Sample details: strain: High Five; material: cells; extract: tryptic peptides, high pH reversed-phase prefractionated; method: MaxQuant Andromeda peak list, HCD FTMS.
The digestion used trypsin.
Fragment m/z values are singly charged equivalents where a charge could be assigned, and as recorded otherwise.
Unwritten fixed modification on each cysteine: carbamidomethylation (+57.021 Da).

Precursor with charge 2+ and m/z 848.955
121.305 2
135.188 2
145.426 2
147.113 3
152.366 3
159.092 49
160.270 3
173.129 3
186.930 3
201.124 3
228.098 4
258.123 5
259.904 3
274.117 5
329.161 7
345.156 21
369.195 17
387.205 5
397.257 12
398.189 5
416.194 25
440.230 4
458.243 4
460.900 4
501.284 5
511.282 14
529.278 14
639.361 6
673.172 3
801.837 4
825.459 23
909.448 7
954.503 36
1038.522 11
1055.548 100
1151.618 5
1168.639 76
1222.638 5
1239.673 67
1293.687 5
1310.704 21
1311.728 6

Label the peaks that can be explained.
mz,ion
147.11,y1 +K
397.26,y3 +HI
639.36,y5 +QN
825.46,y7 +SV
954.50,y8 +E
1055.55,y9 +T
1168.64,y10 +L
1239.67,y11 +A
1310.70,y12 +A
201.12,b2 +IS
387.21,b3 +W
458.24,b4 +A
529.28,b5 +A
1038.52,y9-NH3
1151.62,y10-NH3
1222.64,y11-NH3
1293.69,y12-NH3
369.20,b3-H2O
440.23,b4-H2O
173.13,a2
501.28,a5
258.12,int. WA
274.12,int. SW
329.16,int. WAA
345.16,int. SWA
416.19,int. SWAA
159.09,immonium W

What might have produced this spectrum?
ISWAALTESVQNHIK
Estimated probability: 99%

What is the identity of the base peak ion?
The m/z 1055.548 peak is y9, meaning the last 9 residues (TESVQNHIK), charge 1+.

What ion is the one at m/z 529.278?
m/z 529.278 represents b5, namely the first 5 residues (ISWAA), charge 1+.